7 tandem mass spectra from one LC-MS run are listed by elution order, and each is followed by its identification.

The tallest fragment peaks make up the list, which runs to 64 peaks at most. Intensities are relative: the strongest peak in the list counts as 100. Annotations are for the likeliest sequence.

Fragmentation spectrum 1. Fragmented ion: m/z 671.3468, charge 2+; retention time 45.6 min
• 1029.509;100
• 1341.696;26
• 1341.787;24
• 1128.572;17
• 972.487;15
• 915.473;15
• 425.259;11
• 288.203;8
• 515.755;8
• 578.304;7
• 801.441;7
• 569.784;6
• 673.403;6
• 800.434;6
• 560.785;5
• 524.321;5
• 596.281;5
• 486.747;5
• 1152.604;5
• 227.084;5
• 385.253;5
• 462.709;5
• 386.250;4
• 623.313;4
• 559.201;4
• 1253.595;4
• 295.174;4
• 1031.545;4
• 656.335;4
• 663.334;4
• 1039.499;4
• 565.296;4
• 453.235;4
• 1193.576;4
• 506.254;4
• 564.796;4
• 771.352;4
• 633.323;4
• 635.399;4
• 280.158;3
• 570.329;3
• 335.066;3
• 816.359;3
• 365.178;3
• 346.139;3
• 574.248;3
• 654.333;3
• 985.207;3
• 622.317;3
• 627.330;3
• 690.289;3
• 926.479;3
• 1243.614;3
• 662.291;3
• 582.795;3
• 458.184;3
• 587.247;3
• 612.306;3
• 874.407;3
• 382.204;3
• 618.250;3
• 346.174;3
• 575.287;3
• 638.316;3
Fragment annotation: 288.203 [y2 +LR], 425.259 [y3 +H], 524.321 [y4 +V], 800.434 [y6 +EF], 915.473 [y7 +D], 972.487 [y8 +G], 486.747 [y8(2+)], 1029.509 [y9 +G], 1128.572 [y10 +V], 564.796 [y10(2+)], 506.254 [y9-H2O(2+)], 295.174 [b3-H2O], 575.287 [b11-H2O(2+)], 1341.696 [prec], 565.296 [y10(2+)+i]
Putative IDs: {"VNVGGDEFVHLR": "99%"}
Chemical formula: C59H92N18O18
Order not fixed by the main ion series: V1-N2, E7-F8, L11-R12

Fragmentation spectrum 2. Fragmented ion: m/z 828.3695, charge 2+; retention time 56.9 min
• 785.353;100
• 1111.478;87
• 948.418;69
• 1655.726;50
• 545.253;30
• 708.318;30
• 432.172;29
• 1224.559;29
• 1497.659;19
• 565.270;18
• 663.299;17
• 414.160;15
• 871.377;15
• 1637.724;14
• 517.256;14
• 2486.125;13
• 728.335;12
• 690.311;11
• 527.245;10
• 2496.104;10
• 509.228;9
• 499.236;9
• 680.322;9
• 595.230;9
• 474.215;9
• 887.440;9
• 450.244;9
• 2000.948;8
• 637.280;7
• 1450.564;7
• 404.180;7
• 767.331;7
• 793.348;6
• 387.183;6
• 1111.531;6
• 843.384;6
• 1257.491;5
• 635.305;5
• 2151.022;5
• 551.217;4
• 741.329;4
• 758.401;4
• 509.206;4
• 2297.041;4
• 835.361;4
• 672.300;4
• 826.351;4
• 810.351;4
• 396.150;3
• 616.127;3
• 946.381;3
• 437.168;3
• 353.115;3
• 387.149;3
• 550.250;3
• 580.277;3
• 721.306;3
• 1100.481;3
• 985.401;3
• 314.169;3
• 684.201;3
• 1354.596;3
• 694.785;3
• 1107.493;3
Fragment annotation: 450.244 [y4], 565.270 [y5 +D], 728.335 [y6 +Y], 785.353 [y7 +G], 948.418 [y8 +Y], 1111.478 [y9 +Y], 1224.559 [y10 +I], 1497.659 [y13 +SGE], 432.172 [b5], 545.253 [b6 +I], 708.318 [b7 +Y], 871.377 [b8 +Y], 414.160 [b5-H2O], 527.245 [b6-H2O], 690.311 [b7-H2O], 517.256 [a6], 680.322 [a7], 843.384 [a8], 1655.726 [prec], 387.183 [int(SGEI)]
Putative IDs: {"ASSGEIYYGYDGAFR": "99%"}
Chemical formula: C75H102N18O25
Order not fixed by the main ion series: A1-S2, S3-E5, G12-R15

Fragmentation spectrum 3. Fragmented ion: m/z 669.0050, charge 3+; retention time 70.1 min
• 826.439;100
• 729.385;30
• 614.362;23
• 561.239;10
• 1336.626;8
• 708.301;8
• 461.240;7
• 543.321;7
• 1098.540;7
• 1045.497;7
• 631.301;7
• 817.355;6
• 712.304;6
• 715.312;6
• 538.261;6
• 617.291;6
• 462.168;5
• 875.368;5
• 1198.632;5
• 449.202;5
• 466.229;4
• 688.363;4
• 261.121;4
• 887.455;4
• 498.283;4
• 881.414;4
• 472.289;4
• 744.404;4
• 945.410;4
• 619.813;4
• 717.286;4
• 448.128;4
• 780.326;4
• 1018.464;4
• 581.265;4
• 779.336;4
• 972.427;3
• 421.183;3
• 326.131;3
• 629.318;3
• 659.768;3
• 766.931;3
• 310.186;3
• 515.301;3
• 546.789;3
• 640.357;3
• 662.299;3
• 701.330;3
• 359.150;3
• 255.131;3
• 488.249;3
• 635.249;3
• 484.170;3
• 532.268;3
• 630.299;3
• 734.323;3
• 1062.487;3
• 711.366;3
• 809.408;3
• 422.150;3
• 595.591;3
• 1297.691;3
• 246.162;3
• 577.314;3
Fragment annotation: 472.289 [y4], 543.321 [y5 +A], 614.362 [y6 +A], 729.385 [y7 +D], 826.439 [y8 +P], 1198.632 [y12], 1297.691 [y13 +V], 461.240 [b4], 708.301 [b6 +SC[Carbamidomethyl]], 711.366 [y7-H2O], 809.408 [y8-NH3], 640.357 [y13-H2O(2+)], 1062.487 [b10-H2O], 449.202 [int(FVDS)]
Putative IDs: {"VFVDSC[Carbamidomethyl]VATTVPDAASIPR": "90%"}
Chemical formula: C87H141N23O29S
Order not fixed by the main ion series: V1-D4, S5-C6, A8-V11, S16-R19

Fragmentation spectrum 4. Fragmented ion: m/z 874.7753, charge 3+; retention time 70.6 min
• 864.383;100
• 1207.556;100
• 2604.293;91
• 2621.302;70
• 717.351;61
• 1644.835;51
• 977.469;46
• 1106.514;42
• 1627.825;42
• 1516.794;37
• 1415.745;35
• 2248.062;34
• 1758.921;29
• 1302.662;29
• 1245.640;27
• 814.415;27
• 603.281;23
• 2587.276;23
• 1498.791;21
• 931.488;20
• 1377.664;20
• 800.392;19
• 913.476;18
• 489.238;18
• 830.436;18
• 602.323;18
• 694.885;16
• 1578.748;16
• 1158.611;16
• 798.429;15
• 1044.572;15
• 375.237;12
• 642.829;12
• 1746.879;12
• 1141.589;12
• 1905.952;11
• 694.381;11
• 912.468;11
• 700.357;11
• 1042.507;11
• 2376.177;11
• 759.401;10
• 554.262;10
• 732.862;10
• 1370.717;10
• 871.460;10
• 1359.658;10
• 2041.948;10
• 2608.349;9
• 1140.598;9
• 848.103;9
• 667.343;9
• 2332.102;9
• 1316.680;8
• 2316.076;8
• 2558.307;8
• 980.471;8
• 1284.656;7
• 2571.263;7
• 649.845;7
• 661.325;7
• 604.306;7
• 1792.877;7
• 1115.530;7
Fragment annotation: 602.323 [y5], 717.351 [y6 +D], 864.383 [y7 +M[Oxidation]], 977.469 [y8 +I], 489.238 [y8(2+)], 1106.514 [y9 +E], 1207.556 [y10 +T], 1377.664 [y12 +GL], 1578.748 [y14 +NS], 1792.877 [y16 +TL], 2248.062 [y21], 2376.177 [y22 +K], 375.237 [b3 +FVK], 830.436 [b8], 931.488 [b9 +T], 1044.572 [b10 +L], 1158.611 [b11 +N], 1245.640 [b12 +S], 1302.662 [b13 +G], 1415.745 [b14 +L], 1516.794 [b15 +T], 1758.921 [b17 +EI], 1905.952 [b18 +M[Oxidation]], 800.392 [y7-CH4SO], 1042.507 [y9-CH4SO], 1359.658 [y12-H2O], 1115.530 [y21-H2O(2+)], 913.476 [b9-H2O], 1140.598 [b11-H2O], 1141.589 [b11-NH3], 1284.656 [b13-H2O], 642.829 [b13-H2O(2+)], 1498.791 [b15-H2O], 1627.825 [b16-H2O], 814.415 [b16-H2O(2+)], 871.460 [b17-NH3(2+)], 2332.102 [b22-NH3]
Putative IDs: {"FVKPGDSVTLNSGLTEIM[Oxidation]DNDVVR": "99%"}
Chemical formula: C112H184N30O40S
Order not fixed by the main ion series: F1-V2, P4-V8, N20-R24

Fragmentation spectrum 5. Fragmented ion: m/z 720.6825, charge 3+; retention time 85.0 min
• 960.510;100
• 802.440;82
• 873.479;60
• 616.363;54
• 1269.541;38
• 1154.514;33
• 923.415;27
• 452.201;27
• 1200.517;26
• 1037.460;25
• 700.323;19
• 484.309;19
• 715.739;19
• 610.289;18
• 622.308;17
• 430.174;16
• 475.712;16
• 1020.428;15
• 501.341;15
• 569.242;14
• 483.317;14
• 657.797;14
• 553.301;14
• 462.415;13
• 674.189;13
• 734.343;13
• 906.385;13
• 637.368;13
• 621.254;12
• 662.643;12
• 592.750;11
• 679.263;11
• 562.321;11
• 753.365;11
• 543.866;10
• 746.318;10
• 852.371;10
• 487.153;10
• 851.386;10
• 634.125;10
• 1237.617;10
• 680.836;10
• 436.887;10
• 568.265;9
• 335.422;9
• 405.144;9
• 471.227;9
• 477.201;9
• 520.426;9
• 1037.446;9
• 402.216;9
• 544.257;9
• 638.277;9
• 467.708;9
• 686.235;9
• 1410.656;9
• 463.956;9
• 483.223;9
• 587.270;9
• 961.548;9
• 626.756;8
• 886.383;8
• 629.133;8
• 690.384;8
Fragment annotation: 501.341 [y4], 616.363 [y5 +D], 802.440 [y6 +W], 873.479 [y7 +A], 960.510 [y8 +S], 1237.617 [y10 +NY], 452.201 [b4], 638.277 [b5 +W], 923.415 [b8 +LGD], 1037.460 [b9 +N], 1200.517 [b10 +Y], 484.309 [y4-NH3], 753.365 [y13-NH3(2+)], 1020.428 [b9-NH3], 1269.541 [b11-H2O], 610.289 [a5]
Putative IDs: {"WAGHWLGDNYSAWDQLLK": "99%"}
Chemical formula: C102H138N26O27
Order not fixed by the main ion series: W1-H4, L6-D8, Q15-K18

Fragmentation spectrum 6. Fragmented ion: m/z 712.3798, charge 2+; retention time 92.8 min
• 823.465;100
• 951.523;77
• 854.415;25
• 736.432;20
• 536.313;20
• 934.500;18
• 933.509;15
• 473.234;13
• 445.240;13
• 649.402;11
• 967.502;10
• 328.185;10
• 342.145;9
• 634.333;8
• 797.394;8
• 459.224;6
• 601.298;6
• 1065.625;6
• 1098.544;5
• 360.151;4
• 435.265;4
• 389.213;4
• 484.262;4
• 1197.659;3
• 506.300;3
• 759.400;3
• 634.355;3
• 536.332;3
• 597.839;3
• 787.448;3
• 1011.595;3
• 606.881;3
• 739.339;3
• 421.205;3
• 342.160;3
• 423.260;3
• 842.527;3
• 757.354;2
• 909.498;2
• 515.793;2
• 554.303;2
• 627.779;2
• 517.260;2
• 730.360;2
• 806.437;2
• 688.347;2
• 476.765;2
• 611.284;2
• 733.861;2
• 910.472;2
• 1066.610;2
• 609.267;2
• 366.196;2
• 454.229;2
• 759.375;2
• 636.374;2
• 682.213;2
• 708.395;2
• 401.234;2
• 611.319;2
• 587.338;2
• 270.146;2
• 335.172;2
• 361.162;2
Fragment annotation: 435.265 [y3 +FLR], 536.313 [y4 +T], 649.402 [y5 +I], 736.432 [y6 +S], 823.465 [y7 +S], 951.523 [y8 +Q], 360.151 [b3 +[Gln->pyro-Glu]-QTF], 473.234 [b4 +I], 601.298 [b5 +Q], 806.437 [y7-NH3], 933.509 [y8-H2O], 934.500 [y8-NH3], 597.839 [y10-NH3(2+)], 342.145 [b3-H2O], 757.354 [b7-H2O], 445.240 [a4]
Putative IDs: {"[Gln->pyro-Glu]-QTFIQSSITFLR": "99%"}
Chemical formula: C66H102N16O19
Order not fixed by the main ion series: Q1-F3, F10-R12
Likely also present: EVVMLGYGSMIAR, 2+, precursor 713.36. Ions: 328.185 [b3], 459.224 [b4], 634.333 [y6], 797.394 [y7], 854.415 [y8], 967.502 [y9], 1098.544 [y10]

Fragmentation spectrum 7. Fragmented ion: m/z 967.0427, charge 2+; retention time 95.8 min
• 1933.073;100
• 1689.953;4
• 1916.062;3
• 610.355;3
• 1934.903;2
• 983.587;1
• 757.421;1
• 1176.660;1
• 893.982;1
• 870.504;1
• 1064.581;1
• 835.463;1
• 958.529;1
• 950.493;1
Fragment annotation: 835.463 [y7], 950.493 [y8 +D], 1176.660 [y10 +LL], 1689.953 [y15], 610.355 [b6], 757.421 [b7 +F], 870.504 [b8 +L], 983.587 [b9 +L], 893.982 [b16(2+)], 958.529 [prec-NH3(2+)], 1933.073 [prec]
Putative IDs: {"KDPVGLFLLDNIVTNFK": "90%"}
Chemical formula: C91H145N21O25
Order not fixed by the main ion series: K1-D2, P3-L6, N11-F16

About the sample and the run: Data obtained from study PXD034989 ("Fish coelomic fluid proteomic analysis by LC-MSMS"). The proteins had been digested by trypsin. The measurements were made on timsTOF Pro.